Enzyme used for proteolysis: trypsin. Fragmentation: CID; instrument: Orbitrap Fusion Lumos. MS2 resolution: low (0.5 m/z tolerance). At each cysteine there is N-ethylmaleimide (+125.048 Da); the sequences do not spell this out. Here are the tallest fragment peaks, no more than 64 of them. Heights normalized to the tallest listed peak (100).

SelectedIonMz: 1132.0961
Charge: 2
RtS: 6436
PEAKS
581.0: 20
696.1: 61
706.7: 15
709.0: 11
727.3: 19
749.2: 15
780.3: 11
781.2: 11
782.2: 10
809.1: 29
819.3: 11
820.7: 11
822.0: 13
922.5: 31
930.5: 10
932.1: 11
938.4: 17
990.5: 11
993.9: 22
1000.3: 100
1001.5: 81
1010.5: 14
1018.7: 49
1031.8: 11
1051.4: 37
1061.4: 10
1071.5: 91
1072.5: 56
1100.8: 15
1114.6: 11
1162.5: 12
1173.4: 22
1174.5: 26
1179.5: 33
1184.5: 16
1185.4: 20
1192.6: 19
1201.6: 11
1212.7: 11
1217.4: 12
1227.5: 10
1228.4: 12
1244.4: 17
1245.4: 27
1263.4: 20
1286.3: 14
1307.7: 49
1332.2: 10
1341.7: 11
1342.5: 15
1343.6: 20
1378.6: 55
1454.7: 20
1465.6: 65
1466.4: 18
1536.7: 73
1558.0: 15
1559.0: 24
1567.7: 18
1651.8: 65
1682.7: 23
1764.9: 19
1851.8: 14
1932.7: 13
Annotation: y6 (696.1) | y7 +I (809.1) | y8 +L (922.5) | y9 +E (1051.4) | y10 +Q (1179.5) | y11 +Q (1307.7) | y12 +A (1378.6) | y13 +S (1465.6) | y14 +A (1536.7) | y15 +D (1651.8) | y16 +L (1764.9) | y17 +S (1851.8) | y18^2 +Q (990.5) | y19^2 +G (1018.7) | b7 (727.3) | b13 (1341.7) | b14 +L (1454.7) | b15 +I (1567.7) | b16 +D (1682.7) | b18 +SY (1932.7) | y10-NH3 (1162.5) | b8-H2O (780.3) | b10-H2O (938.4)
Interpretation: LIGQSLDASAQQELIDSYLAK, probability 99%
Stretches of unproven order: S17-Y18, L19-K21